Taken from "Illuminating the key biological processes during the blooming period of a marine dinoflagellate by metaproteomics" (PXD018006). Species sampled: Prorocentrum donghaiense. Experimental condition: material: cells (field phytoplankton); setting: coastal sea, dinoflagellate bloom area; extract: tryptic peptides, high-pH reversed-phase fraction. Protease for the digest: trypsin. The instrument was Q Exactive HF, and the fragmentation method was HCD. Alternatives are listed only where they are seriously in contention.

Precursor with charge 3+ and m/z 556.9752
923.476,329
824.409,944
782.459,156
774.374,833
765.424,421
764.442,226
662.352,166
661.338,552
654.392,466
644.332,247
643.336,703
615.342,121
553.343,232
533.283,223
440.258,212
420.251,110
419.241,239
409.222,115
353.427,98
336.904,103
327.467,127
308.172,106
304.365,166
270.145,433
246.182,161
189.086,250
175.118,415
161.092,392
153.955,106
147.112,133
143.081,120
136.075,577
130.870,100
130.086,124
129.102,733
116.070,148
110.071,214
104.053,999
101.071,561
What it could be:
1. KSAAN[+0.9840]GIMLQTIGHVK, 0.80
Annotated peaks:
* 101.07 = Q immonium
* 104.05 = M immonium
* 110.07 = H immonium
* 129.10 = y(1)-H2O
* 130.09 = y(1)-NH3
* 143.08 = AA internal
* 147.11 = y(1)
* 246.18 = y(2)
* 270.15 = b(3)-NH3
* 308.17 = IGH internal
* 440.26 = y(4)
* 553.34 = y(5)
* 615.34 = b(12)^2+
* 643.34 = b(7)
* 654.39 = y(6)
* 764.44 = y(7)-H2O
* 765.42 = y(7)-NH3
* 774.37 = b(8)
* 782.46 = y(7)